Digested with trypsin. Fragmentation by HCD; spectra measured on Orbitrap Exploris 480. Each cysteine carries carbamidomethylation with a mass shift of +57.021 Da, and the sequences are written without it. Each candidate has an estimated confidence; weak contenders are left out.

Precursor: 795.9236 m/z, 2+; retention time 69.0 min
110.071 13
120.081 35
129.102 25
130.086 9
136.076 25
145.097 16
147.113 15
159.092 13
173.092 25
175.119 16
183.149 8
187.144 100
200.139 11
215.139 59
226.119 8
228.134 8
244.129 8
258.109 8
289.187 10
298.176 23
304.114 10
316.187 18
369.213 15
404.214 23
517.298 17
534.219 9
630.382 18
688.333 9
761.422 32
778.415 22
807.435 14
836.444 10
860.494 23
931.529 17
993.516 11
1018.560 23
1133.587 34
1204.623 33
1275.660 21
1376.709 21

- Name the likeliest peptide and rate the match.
  #1 TLTAADSAVMLIDAAK (99%)

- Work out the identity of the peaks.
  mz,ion
129.102,y1-H2O
130.086,y1-NH3
145.097,TA-CO internal
147.113,y1
173.092,TA internal
187.144,a2
200.139,y2-H2O
215.139,b2
226.119,TAA-H2O internal
244.129,TAA internal
258.109,AAD internal
289.187,y3
298.176,b3-H2O
316.187,b3
369.213,b4-H2O
404.214,y4
517.298,y5
630.382,y6
761.422,y7
860.494,y8
931.529,y9
1018.560,y10
1133.587,y11
1204.623,y12
1275.660,y13
1376.709,y14

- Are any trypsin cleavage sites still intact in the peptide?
  It has none.

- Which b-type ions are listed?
  b2 and b3.

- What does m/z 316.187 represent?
  Ion: b3. m/z: 316.187. Corresponds to the first 3 residues (TLT), charge 1+.

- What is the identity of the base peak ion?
  The ion at m/z 187.144 is a2, corresponding to the first 2 residues (TL), charge 1+, minus CO.